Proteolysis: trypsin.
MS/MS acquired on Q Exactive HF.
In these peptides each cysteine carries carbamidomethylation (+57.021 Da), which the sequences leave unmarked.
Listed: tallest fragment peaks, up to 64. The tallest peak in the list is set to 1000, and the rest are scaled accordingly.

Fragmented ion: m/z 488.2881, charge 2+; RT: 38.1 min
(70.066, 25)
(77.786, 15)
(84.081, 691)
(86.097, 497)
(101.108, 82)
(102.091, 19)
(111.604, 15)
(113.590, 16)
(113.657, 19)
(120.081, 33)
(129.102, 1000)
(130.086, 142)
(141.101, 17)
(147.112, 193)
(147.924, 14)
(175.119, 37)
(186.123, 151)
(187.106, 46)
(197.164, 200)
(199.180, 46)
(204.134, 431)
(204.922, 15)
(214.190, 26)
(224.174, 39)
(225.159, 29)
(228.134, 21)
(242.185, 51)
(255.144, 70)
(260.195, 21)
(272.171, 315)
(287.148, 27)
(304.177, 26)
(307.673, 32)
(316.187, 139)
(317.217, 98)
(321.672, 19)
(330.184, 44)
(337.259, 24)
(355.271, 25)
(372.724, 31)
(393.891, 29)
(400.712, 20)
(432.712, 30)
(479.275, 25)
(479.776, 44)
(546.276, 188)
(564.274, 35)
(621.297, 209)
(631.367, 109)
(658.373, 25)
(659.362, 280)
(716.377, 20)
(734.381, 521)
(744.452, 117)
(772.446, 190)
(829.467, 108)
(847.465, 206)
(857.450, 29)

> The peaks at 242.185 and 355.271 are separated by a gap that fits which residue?
The residue matching the gap of 113.086 is leucine or isoleucine (L/I), residue mass 113.084.

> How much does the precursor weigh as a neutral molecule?
Evaluating 2 × (m/z − 1.00728) gives 974.562 Da.

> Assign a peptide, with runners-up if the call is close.
- KILGYEPR, 0.90

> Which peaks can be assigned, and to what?
70.07 (Imm-P); 84.08 (Imm-K-NH3); 86.10 (Imm-L/I); 101.11 (a1); 175.12 (y1); 214.19 (a2); 224.17 (b2-H2O); 225.16 (b2-NH3); 242.19 (b2); 255.14 (y2-NH3); 272.17 (y2); 337.26 (b3-H2O); 355.27 (b3); 479.28 (parent-H2O^2+); 564.27 (y4); 621.30 (y5); 716.38 (y6-H2O); 734.38 (y6); 847.47 (y7)
Likely co-fragmented peptide: FRQNLLGK, 2+, precursor 488.29. Ions: 147.11 (y1); 204.13 (y2); 304.18 (b2); 317.22 (y3); 546.28 (b4); 659.36 (b5); 772.45 (b6); 829.47 (b7)